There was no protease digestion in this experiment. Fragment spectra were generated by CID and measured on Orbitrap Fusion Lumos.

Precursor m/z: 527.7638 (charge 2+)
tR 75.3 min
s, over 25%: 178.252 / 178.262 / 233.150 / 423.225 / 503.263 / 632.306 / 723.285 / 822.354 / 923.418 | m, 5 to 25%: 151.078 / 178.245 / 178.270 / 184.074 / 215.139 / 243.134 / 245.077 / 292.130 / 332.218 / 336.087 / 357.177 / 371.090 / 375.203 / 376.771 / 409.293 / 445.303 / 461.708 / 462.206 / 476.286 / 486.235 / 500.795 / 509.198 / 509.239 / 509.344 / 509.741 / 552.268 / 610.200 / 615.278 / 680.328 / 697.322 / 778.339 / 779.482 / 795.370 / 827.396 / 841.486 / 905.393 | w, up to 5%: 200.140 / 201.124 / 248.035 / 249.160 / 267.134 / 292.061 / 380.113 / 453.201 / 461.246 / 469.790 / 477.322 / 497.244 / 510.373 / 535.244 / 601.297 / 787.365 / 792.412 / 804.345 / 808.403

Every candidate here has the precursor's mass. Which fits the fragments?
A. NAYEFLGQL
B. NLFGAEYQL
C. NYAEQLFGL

Pick B, NLFGAEYQL.

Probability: 99%
Marked peaks: [(200.140, "a2"), (243.134, "y2-NH3"), (375.203, "b3"), (423.225, "y3"), (486.235, "b5-NH3"), (503.263, "b5"), (535.244, "y4-NH3"), (552.268, "y4"), (615.278, "b6-NH3"), (632.306, "b6"), (680.328, "y6"), (778.339, "b7-NH3"), (795.370, "b7"), (827.396, "y7")]
Further peaks fit a co-eluting peptide: DEYSDLVTL/2 at m/z 527.75, with y2 233.150, b2 245.077, y3 332.218, y4 445.303, b5 610.200, b6 723.285, b7 822.354